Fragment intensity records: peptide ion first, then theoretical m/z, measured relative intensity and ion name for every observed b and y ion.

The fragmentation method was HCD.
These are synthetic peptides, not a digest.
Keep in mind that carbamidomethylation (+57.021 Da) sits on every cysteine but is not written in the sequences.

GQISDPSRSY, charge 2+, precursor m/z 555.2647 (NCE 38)
* x=182.081; i=2; id=y1
* x=186.087; i=45; id=b2
* x=269.113; i=1; id=y2
* x=299.171; i=3; id=b3
* x=305.153; i=2; id=y5(2+)
* x=362.667; i=1; id=y6(2+)
* x=386.203; i=1; id=b4
* x=425.214; i=1; id=y3
* x=501.230; i=1; id=b5
* x=512.246; i=2; id=y4
* x=609.299; i=100; id=y5
* x=724.326; i=7; id=y6
* x=811.358; i=23; id=y7
* x=841.416; i=1; id=b8
* x=924.442; i=14; id=y8

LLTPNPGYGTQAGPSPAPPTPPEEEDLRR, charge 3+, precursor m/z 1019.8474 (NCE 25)
* x=175.119; i=1; id=y1
* x=222.656; i=1; id=y3(2+)
* x=227.175; i=54; id=b2
* x=280.169; i=1; id=y4(2+)
* x=328.223; i=37; id=b3
* x=344.690; i=1; id=y5(2+)
* x=409.212; i=1; id=y6(2+)
* x=425.276; i=1; id=b4
* x=444.304; i=3; id=y3
* x=522.259; i=1; id=y8(2+)
* x=539.319; i=7; id=b5
* x=559.331; i=1; id=y4
* x=570.786; i=35; id=y9(2+)
* x=621.310; i=1; id=y10(2+)
* x=669.836; i=5; id=y11(2+)
* x=693.393; i=1; id=b7
* x=718.362; i=48; id=y12(2+)
* x=753.881; i=1; id=y13(2+)
* x=802.407; i=8; id=y14(2+)
* x=817.416; i=1; id=y6
* x=856.456; i=3; id=b8
* x=894.450; i=3; id=y16(2+)
* x=922.961; i=9; id=y17(2+)
* x=958.479; i=6; id=y18(2+)
* x=1014.525; i=83; id=b10
* x=1022.508; i=3; id=y19(2+)
* x=1043.512; i=1; id=y8
* x=1073.032; i=3; id=y20(2+)
* x=1101.543; i=20; id=y21(2+)
* x=1140.564; i=1; id=y9
* x=1142.584; i=1; id=b11
* x=1183.075; i=5; id=y22(2+)
* x=1211.585; i=8; id=y23(2+)
* x=1213.621; i=1; id=b12
* x=1260.112; i=88; id=y24(2+)
* x=1270.643; i=1; id=b13
* x=1317.133; i=11; id=y25(2+)
* x=1365.660; i=100; id=y26(2+)
* x=1416.183; i=23; id=y27(2+)
* x=1435.718; i=1; id=y12
* x=1454.727; i=1; id=b15
* x=1472.725; i=1; id=y28(2+)
* x=1622.817; i=4; id=b17
* x=1917.970; i=1; id=b20

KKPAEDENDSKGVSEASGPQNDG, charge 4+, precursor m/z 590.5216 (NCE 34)
* x=129.102; i=100; id=b2(2+)
* x=191.066; i=98; id=y2
* x=257.197; i=48; id=b2
* x=277.668; i=3; id=b5(2+)
* x=305.109; i=54; id=y3
* x=335.182; i=13; id=b6(2+)
* x=399.703; i=13; id=b7(2+)
* x=425.287; i=5; id=b4
* x=433.168; i=4; id=y4
* x=456.725; i=12; id=b8(2+)
* x=466.900; i=3; id=b13(3+)
* x=495.911; i=4; id=b14(3+)
* x=514.238; i=25; id=b9(2+)
* x=530.221; i=11; id=y5
* x=538.925; i=35; id=b15(3+)
* x=554.330; i=10; id=b5
* x=557.754; i=9; id=b10(2+)
* x=562.604; i=29; id=b16(3+)
* x=587.242; i=7; id=y6
* x=591.615; i=22; id=b17(3+)
* x=610.622; i=27; id=b18(3+)
* x=621.802; i=9; id=b11(2+)
* x=642.973; i=12; id=b19(3+)
* x=650.312; i=12; id=b12(2+)
* x=669.357; i=11; id=b6
* x=685.659; i=5; id=b20(3+)
* x=699.847; i=30; id=b13(2+)
* x=743.363; i=21; id=b14(2+)
* x=798.399; i=12; id=b7
* x=807.884; i=63; id=b15(2+)
* x=843.402; i=56; id=b16(2+)
* x=886.919; i=29; id=b17(2+)
* x=912.442; i=3; id=b8
* x=915.429; i=100; id=b18(2+)
* x=1027.469; i=8; id=b9
* x=1027.985; i=6; id=b20(2+)
* x=1114.501; i=4; id=b10
* x=1142.520; i=4; id=b22(2+)

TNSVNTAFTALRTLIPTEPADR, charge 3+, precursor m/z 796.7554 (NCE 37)
* x=175.119; i=96; id=y1
* x=181.095; i=6; id=y3(2+)
* x=216.098; i=92; id=b2
* x=290.146; i=4; id=y2
* x=303.130; i=44; id=b3
* x=393.193; i=8; id=y7(2+)
* x=402.198; i=5; id=b4
* x=458.236; i=100; id=y4
* x=587.278; i=5; id=y5
* x=634.852; i=7; id=y11(2+)
* x=688.326; i=11; id=y6
* x=691.394; i=4; id=y12(2+)
* x=726.912; i=11; id=y13(2+)
* x=777.436; i=19; id=y14(2+)
* x=785.379; i=86; id=y7
* x=850.970; i=34; id=y15(2+)
* x=886.489; i=37; id=y16(2+)
* x=898.463; i=18; id=y8
* x=937.013; i=38; id=y17(2+)
* x=994.034; i=87; id=y18(2+)
* x=1011.547; i=8; id=y9
* x=1043.568; i=23; id=y19(2+)
* x=1087.084; i=40; id=y20(2+)
* x=1112.595; i=11; id=y10

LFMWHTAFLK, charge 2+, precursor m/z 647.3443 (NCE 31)
* x=147.113; i=39; id=y1
* x=260.197; i=18; id=y2
* x=261.160; i=100; id=b2
* x=358.708; i=9; id=y6(2+)
* x=392.200; i=18; id=b3
* x=407.265; i=10; id=y3
* x=451.748; i=21; id=y7(2+)
* x=478.302; i=14; id=y4
* x=517.268; i=51; id=y8(2+)
* x=578.280; i=4; id=b4
* x=579.350; i=36; id=y5
* x=590.802; i=47; id=y9(2+)
* x=715.338; i=10; id=b5
* x=716.409; i=72; id=y6
* x=816.386; i=3; id=b6
* x=887.423; i=23; id=b7
* x=902.488; i=72; id=y7
* x=1033.529; i=78; id=y8
* x=1034.492; i=42; id=b8
* x=1147.576; i=3; id=b9
* x=1180.597; i=10; id=y9

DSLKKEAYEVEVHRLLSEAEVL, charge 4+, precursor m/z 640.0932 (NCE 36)
* x=132.102; i=100; id=y1
* x=203.066; i=6; id=b2
* x=231.170; i=34; id=y2
* x=316.150; i=3; id=b3
* x=386.714; i=1; id=b7(2+)
* x=444.245; i=2; id=b4
* x=468.245; i=2; id=b8(2+)
* x=510.260; i=1; id=b13(3+)
* x=532.767; i=11; id=b9(2+)
* x=560.293; i=1; id=y5
* x=562.293; i=9; id=b14(3+)
* x=572.340; i=5; id=b5
* x=582.301; i=11; id=b10(2+)
* x=599.988; i=11; id=b15(3+)
* x=637.683; i=16; id=b16(3+)
* x=646.822; i=11; id=b11(2+)
* x=647.325; i=8; id=y6
* x=666.693; i=16; id=b17(3+)
* x=696.356; i=6; id=b12(2+)
* x=701.383; i=9; id=b6
* x=705.376; i=1; id=y18(3+)
* x=709.708; i=71; id=b18(3+)
* x=733.387; i=73; id=b19(3+)
* x=764.886; i=5; id=b13(2+)
* x=772.420; i=4; id=b7
* x=776.401; i=62; id=b20(3+)
* x=809.424; i=3; id=b21(3+)
* x=842.936; i=8; id=b14(2+)
* x=899.478; i=5; id=b15(2+)
* x=935.483; i=2; id=b8
* x=956.020; i=13; id=b16(2+)
* x=999.536; i=4; id=b17(2+)
* x=1064.058; i=10; id=b18(2+)
* x=1099.576; i=14; id=b19(2+)
* x=1163.594; i=2; id=b10
* x=1164.098; i=13; id=b20(2+)

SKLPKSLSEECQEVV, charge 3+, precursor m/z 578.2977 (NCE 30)
* x=118.086; i=43; id=y1
* x=216.134; i=29; id=b2
* x=217.155; i=31; id=y2
* x=329.218; i=25; id=b3
* x=485.782; i=5; id=b9(2+)
* x=550.303; i=27; id=b10(2+)
* x=630.319; i=26; id=b11(2+)
* x=694.348; i=66; id=b12(2+)
* x=758.869; i=100; id=b13(2+)
* x=759.379; i=81; id=y13(2+)
* x=808.403; i=18; id=b14(2+)

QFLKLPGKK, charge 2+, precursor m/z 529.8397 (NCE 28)
* x=147.113; i=100; id=y1
* x=215.145; i=6; id=y4(2+)
* x=275.208; i=21; id=y2
* x=276.134; i=21; id=b2
* x=332.229; i=7; id=y3
* x=389.218; i=13; id=b3
* x=392.276; i=7; id=y7(2+)
* x=429.282; i=90; id=y4
* x=456.787; i=16; id=b8(2+)
* x=465.810; i=14; id=y8(2+)
* x=542.366; i=48; id=y5
* x=630.397; i=16; id=b5
* x=670.461; i=40; id=y6
* x=783.545; i=55; id=y7
* x=930.614; i=9; id=y8